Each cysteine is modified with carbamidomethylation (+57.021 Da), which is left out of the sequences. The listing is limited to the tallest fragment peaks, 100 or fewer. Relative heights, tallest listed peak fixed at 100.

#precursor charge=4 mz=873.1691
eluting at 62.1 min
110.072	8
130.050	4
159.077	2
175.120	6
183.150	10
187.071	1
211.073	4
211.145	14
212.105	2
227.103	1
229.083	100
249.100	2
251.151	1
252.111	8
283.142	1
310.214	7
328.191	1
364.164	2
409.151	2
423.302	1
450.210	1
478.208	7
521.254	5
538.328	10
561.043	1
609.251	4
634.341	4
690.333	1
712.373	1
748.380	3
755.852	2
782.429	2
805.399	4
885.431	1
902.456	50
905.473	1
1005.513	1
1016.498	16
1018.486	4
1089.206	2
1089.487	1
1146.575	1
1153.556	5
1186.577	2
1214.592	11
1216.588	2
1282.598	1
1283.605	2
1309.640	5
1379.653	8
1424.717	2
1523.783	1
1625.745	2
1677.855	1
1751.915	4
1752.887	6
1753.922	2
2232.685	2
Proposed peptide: [Acetyl]-DADSTEFRPNAPVPLVIDMPEHNPGNLGGTMR, 0.90
Calculated mass: 3488.6453 Da
Mass error: +0.6 ppm
Intensity explained: 83%
Bonds covered: 12 of 31
Species: Homo sapiens
Neutral mass: 3488.647 Da
Order taken from the database: D1-A2, D3-D18, G28-M31
Annotated peaks:
| m/z | ion |
|---|---|
| 175.12 | y1 +R |
| 521.25 | y5 |
| 634.34 | y6 +L |
| 748.38 | y7 +N |
| 805.40 | y8 +G |
| 902.46 | y9 +P |
| 1016.50 | y10 +N |
| 1153.56 | y11 +H |
| 1282.60 | y12 +E |
| 1379.65 | y13 +P |
| 690.33 | y13++ |
| 755.85 | y14++ +M |
| 229.08 | b2 +[Acetyl]-DA |
| 885.43 | y9-NH3 |
| 211.07 | b2-H2O |
| 130.05 | a1 |
| 159.08 | internal GT |
| 183.15 | internal PL-CO |
| 187.07 | internal AD |
| 211.15 | internal PL |
| 212.11 | internal PN |
| 227.10 | internal PE |
| 252.11 | internal HN |
| 283.14 | internal PNA |
| 310.21 | internal VPL |
| 328.19 | internal VID |
| 364.16 | internal PEH |
| 423.30 | internal PLVI |
| 478.21 | internal PEHN |
| 538.33 | internal PLVID |
| 110.07 | imm. H |
| 1283.61 | y12 isotope |

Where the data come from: The sample was obtained from Homo sapiens. Peptides were generated by digestion with trypsin. MS2 fragmentation method: HCD.